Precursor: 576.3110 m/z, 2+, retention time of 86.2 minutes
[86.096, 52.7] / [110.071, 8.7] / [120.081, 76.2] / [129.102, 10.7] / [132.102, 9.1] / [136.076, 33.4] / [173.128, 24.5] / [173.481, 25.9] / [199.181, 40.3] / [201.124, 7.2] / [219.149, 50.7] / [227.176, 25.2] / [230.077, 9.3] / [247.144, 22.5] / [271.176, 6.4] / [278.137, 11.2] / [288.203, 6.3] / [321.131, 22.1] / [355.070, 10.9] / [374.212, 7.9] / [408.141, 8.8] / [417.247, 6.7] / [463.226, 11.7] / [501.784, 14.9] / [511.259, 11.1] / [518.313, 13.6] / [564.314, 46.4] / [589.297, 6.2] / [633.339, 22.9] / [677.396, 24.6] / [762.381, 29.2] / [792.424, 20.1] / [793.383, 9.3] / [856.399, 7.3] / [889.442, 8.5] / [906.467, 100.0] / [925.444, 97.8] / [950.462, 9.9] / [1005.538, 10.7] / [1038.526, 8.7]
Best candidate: LLYEDVLRM (firm, 99%)
Calculated monoisotopic mass: 1150.6056 Da | Precursor mass error: +1.6 ppm | Share of listed intensity explained: 40% | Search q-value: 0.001 | Protein match: Ankyrin repeat and SOCS box protein 3 (ASB3, Q9Y575) | Taxon: Homo sapiens | Observed mass: 1150.607 Da
Annotated peaks: [(925.44, "y7"), (86.10, "imm L/I"), (199.18, "a2"), (136.08, "imm Y"), (762.38, "y6"), (227.18, "b2"), (633.34, "y5"), (501.78, "b8^2"), (518.31, "y4"), (463.23, "y7^2"), (511.26, "y8-NH3^2"), (408.14, "internal YED"), (1038.53, "y8")]
Likely also present: FVNDIFERI, charge 2, m/z 576.81; its peaks: y1 132.10, b2 247.14, y2 288.20, y3 417.25, y4 564.31, b5 589.30, y5 677.40, y6 792.42, y7 906.47, y8 1005.54

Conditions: Origin (species): Homo sapiens. The spectra come from peptides that were not subjected to protease digestion. Spectra from Orbitrap Fusion, fragmentation method HCD.